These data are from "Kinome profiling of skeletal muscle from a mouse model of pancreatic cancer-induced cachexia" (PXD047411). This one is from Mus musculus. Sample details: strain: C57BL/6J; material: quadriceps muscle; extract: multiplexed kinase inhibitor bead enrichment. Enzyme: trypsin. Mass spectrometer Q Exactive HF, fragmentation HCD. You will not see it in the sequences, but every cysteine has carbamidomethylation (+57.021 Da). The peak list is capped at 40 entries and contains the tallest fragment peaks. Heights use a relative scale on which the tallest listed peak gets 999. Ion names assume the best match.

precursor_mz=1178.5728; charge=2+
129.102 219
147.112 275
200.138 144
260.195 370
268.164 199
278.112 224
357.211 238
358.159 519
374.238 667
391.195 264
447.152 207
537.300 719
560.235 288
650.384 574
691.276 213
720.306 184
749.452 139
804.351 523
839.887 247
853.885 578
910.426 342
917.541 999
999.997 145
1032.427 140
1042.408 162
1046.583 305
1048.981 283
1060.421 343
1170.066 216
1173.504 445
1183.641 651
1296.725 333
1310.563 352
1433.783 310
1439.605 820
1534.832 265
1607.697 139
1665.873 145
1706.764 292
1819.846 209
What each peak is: 147.112 [y1 +K]; 260.195 [y2 +L]; 374.238 [y3 +N]; 537.300 [y4 +Y]; 650.384 [y5 +L]; 749.452 [y6 +V]; 917.541 [y8 +PA]; 1046.583 [y9 +E]; 1183.641 [y10 +H]; 1296.725 [y11 +L]; 1433.783 [y12 +H]; 1534.832 [y13 +T]; 1665.873 [y14 +M]; 999.997 [y17²⁺ +MAM]; 358.159 [b3 +IED]; 560.235 [b5 +MA]; 691.276 [b6 +M]; 1060.421 [b9 +MTH]; 1173.504 [b10 +L]; 1310.563 [b11 +H]; 1439.605 [b12 +E]; 720.306 [b12²⁺]; 1607.697 [b14 +PA]; 804.351 [b14²⁺]; 1706.764 [b15 +V]; 853.885 [b15²⁺]; 1819.846 [b16 +L]; 910.426 [b16²⁺]; 1048.981 [b18²⁺ +YN]; 129.102 [y1-H2O]; 357.211 [y3-NH3]; 1042.408 [b9-H2O]; 1032.427 [a9]; 1170.066 [precursor-NH3²⁺]; 268.164 [internal-PAV]; 278.112 [internal-YN]; 391.195 [internal-LYN]; 447.152 [internal-EDMA]
Leading candidate: IEDMAMMTHLHEPAVLYNLK
Posterior probability: 99%
Modified residues: none | Mass error: -4.9 ppm | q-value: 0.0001 | Measured neutral mass: 2355.131 Da | Order not shown by the fragments: I1-D3, M4-A5, P13-A14